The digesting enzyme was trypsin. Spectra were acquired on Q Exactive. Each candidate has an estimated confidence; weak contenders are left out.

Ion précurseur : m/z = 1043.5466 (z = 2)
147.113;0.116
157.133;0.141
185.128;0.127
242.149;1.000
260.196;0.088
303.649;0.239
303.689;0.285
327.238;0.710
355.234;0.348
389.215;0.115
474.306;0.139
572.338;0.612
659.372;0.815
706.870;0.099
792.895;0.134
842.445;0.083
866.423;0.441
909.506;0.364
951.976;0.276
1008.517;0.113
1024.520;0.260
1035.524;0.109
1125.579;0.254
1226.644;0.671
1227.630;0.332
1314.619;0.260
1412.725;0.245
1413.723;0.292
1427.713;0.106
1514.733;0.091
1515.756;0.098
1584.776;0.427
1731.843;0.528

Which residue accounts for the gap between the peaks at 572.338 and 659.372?
Gap of 87.034 observed, consistent with residue mass 87.032 for serine (S).

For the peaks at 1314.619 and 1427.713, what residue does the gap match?
Delta = 113.094; match: leucine or isoleucine (L/I) (residue mass 113.084).

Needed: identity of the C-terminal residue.
Lysine, K.

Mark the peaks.
147.11 y1 +K, 260.20 y2 +I, 572.34 y6, 659.37 y7 +S, 909.51 y9 +HI, 1125.58 y11 +TD, 1226.64 y12 +T, 1412.73 y14 +SV, 706.87 y14++, 1584.78 y16 +GD, 792.90 y16++, 1731.84 y17 +F, 866.42 y17++, 185.13 b2 +AL, 242.15 b3 +G, 355.23 b4 +I, 1314.62 b13, 1427.71 b14 +I, 1514.73 b15 +S, 842.45 b9-H2O, 157.13 a2, 327.24 a4, 1413.72 y14 isotope

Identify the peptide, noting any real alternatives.
- ALGIFGDSVTTDHISPAGSIK, 0.99

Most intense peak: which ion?
The signal at m/z 242.149 corresponds to b3, namely the first 3 residues (ALG), charge 1+.

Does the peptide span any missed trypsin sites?
None.

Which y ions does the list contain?
y1, y2, y6, y7, y9, y11, y12, y14, y16 and y17.